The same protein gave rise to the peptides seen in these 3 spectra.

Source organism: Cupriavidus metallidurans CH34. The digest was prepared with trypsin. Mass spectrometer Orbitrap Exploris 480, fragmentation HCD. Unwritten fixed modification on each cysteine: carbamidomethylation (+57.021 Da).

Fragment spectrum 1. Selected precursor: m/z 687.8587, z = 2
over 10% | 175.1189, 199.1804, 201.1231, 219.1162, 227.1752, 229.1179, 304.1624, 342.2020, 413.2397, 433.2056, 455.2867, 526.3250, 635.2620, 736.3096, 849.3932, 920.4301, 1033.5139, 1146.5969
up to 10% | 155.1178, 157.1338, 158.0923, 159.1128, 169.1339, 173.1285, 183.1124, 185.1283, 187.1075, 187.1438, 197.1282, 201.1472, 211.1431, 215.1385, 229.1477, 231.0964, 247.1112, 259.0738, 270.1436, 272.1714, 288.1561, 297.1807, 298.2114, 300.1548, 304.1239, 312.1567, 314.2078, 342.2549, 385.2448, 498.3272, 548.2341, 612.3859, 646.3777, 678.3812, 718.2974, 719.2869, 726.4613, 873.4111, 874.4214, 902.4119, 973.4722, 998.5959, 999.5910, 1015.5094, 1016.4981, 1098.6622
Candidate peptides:
1. DIILALTSDEER: 99%
Peak labels: 157.1338 (internal LA-28), 158.0923 (y1-17), 175.1189 (y1), 185.1283 (internal LA), 187.1438 (internal LT-28), 197.1282 (internal LT-18), 199.1804 (internal II-28), 201.1231 (a2), 215.1385 (internal LT), 227.1752 (internal II), 229.1179 (b2), 298.2114 (internal ILA), 304.1624 (y2), 314.2078 (a3), 342.2020 (b3), 433.2056 (y3), 455.2867 (b4), 498.3272 (a5), 526.3250 (b5), 548.2341 (y4), 635.2620 (y5), 718.2974 (y6-18), 719.2869 (y6-17), 736.3096 (y6), 849.3932 (y7), 902.4119 (y8-18), 920.4301 (y8), 1015.5094 (y9-18), 1033.5139 (y9), 1146.5969 (y10)

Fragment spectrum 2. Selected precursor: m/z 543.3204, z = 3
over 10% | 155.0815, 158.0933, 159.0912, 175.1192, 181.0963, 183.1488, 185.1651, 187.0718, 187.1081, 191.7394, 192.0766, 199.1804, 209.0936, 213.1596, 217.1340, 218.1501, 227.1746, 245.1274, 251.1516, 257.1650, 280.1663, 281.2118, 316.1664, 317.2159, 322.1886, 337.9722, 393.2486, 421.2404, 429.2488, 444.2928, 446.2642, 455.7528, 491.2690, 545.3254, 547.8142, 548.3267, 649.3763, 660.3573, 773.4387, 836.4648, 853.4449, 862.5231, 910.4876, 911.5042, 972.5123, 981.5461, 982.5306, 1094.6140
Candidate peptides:
1. [Gln->pyro-Glu]-QPVLLLAHIDVVEAK: 99%
Peak labels: 181.0963 (a2), 185.1651 (internal VL-28), 199.1804 (internal LL-28), 209.0936 (b2), 213.1596 (internal VL), 218.1501 (y2), 227.1746 (internal LL), 251.1516 (internal HI), 280.1663 (a3), 322.1886 (internal LAH), 393.2486 (a4), 421.2404 (b4), 446.2642 (y4), 455.7528 (y8^2+), 491.2690 (y9^2+), 545.3254 (y5), 547.8142 (y10^2+), 660.3573 (y6), 773.4387 (y7), 910.4876 (y8), 981.5461 (y9), 1094.6140 (y10)

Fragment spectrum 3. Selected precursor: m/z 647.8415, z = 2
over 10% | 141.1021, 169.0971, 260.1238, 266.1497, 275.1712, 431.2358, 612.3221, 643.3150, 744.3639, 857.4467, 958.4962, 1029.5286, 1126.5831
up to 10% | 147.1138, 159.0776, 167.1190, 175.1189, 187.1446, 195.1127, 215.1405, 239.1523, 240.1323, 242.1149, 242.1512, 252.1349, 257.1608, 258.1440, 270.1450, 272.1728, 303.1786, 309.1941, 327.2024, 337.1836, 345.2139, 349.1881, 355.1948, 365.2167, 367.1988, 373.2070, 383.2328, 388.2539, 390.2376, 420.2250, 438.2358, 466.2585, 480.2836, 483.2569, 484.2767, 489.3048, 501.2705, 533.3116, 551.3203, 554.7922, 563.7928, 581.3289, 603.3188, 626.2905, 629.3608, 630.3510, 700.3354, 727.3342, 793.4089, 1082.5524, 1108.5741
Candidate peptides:
1. APPATLTPDQQR: 99%
Peak labels: 141.1021 (a2), 167.1190 (internal PP-28), 169.0971 (b2), 175.1189 (y1), 187.1446 (internal TL-28), 195.1127 (internal PP), 215.1405 (internal TL), 252.1349 (internal PAT-18), 266.1497 (b3), 270.1450 (internal PAT), 303.1786 (y2), 309.1941 (a4), 337.1836 (b4), 367.1988 (internal PPAT), 420.2250 (b5-18), 431.2358 (y3), 438.2358 (b5), 480.2836 (internal PPATL), 484.2767 (internal PATLT), 533.3116 (b6-18), 551.3203 (b6), 554.7922 (y10-18^2+), 563.7928 (y10^2+), 581.3289 (internal PPATLT), 603.3188 (y11-18^2+), 612.3221 (y11^2+), 626.2905 (y5-17), 643.3150 (y5), 727.3342 (y6-17), 744.3639 (y6), 857.4467 (y7), 958.4962 (y8), 1029.5286 (y9), 1108.5741 (y10-18), 1126.5831 (y10)

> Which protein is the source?
Peptidase M20 dimerisation domain-containing protein (Rmet_3665, Q1LH39).

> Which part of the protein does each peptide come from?
APPATLTPDQQR (35-46), QPVLLLAHIDVVEAK (110-124), DIILALTSDEER (174-185).

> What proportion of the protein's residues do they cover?
39/478 residues (8%).